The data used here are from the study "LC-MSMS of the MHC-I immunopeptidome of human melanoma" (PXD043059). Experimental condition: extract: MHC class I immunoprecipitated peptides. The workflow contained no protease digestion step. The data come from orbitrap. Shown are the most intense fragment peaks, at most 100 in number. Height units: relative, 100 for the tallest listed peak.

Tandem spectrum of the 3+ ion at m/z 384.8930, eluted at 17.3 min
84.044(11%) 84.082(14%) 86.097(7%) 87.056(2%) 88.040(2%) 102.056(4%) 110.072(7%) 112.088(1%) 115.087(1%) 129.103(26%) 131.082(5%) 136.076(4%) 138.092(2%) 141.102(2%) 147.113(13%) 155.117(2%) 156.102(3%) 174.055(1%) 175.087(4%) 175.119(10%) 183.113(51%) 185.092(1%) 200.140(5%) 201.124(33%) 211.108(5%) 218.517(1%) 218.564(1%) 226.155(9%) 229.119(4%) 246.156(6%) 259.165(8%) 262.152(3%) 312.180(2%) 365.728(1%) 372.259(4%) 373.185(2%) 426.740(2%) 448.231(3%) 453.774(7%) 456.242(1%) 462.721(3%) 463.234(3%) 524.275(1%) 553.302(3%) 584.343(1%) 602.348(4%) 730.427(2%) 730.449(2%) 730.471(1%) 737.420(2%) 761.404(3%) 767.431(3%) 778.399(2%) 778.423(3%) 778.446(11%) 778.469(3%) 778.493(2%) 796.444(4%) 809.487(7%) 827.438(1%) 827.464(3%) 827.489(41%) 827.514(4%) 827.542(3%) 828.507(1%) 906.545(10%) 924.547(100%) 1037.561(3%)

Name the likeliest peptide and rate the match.
EVPPKETPKK (prob. 99%)

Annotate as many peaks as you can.
y1 (147.113) | y3 (372.259) | y5 (602.348) | y6 (730.449) | y6^2 (365.728) | y7 (827.489) | y8 (924.547) | b2 (229.119) | y1-H2O (129.103) | y5-H2O (584.343) | y7-H2O (809.487) | y8-H2O (906.545) | y8-H2O^2 (453.774) | b2-H2O (211.108) | a1 (102.056) | a2 (201.124) | internal PK (226.155) | internal PKET (456.242) | immonium E-H2O (84.044) | immonium K-NH3 (84.082)

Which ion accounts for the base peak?
m/z 924.547 corresponds to y8, i.e. the last 8 residues (PPKETPKK), charge 1+.

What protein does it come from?
MARCKS-related protein (MARCKSL1, P49006), residues 79 to 88.

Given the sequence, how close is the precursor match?
theoretical_mz=384.8923; error=+1.9 ppm.